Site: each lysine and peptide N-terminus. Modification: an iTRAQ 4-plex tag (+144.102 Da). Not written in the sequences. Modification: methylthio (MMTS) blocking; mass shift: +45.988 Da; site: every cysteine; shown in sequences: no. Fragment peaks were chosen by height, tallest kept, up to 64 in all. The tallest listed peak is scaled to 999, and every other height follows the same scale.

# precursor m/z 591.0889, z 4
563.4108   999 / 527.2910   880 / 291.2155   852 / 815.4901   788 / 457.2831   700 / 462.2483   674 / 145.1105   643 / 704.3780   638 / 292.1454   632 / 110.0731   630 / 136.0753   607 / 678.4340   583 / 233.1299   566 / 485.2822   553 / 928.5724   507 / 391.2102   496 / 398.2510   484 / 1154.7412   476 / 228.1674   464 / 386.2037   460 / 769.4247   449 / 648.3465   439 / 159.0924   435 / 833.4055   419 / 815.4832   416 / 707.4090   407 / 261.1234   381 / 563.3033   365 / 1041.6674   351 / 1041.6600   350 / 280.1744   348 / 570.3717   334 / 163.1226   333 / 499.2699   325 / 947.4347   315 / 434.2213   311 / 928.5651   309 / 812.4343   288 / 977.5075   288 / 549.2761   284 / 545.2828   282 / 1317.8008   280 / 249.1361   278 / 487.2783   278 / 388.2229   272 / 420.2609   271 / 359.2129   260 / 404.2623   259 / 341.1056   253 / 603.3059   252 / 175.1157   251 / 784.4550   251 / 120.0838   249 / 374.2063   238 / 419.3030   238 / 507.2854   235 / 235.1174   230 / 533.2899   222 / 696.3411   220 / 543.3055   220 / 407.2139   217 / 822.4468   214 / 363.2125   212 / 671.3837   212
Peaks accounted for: 291.2155 (y1), 563.4108 (y2), 678.4340 (y3), 815.4901 (y4), 928.5724 (y5), 1041.6674 (y6), 1154.7412 (y7), 1317.8008 (y8), 292.1454 (b1), 391.2102 (b2), 462.2483 (b3), 704.3780 (b5), 833.4055 (b6), 398.2510 (b3-CH4SO), 527.2910 (b4-CH4SO), 363.2125 (a2), 374.2063 (int PYI), 110.0731 (H immonium), 136.0753 (Y immonium)
Match: M(ox)VAELENPYILLHDKK
Certainty: secure
Formula: C99[13C]9H177N24[15N]3O29S
Theoretical neutral mass: 2360.3139 Da
Intensity explained: 42%
Bond coverage: 13 of 15
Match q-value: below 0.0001
Precursor neutral mass: 2360.326 Da

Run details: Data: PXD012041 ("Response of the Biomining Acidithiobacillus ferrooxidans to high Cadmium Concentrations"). Taxon: Acidithiobacillus ferrooxidans ATCC 53993. The study asks how the biomining acidophile Acidithiobacillus ferrooxidans ATCC 53993 copes with high cadmium concentrations. Cells grown without cadmium, cells adapted to 100 mM CdSO4 and cells given a 60 min shock in 75 mM CdSO4 were compared by iTRAQ 4-plex quantitative proteomics. The three labelled samples were pooled into one mix, which was injected three times as technical replicates. Recorded for this sample: strain: ATCC 53993; material: cells; itraq mix: control (114), adapted to 100 mM CdSO4 (115), 60 min shock in 75 mM CdSO4 (116). Peptides were generated by digestion with trypsin. The spectra were recorded on TripleTOF 5600.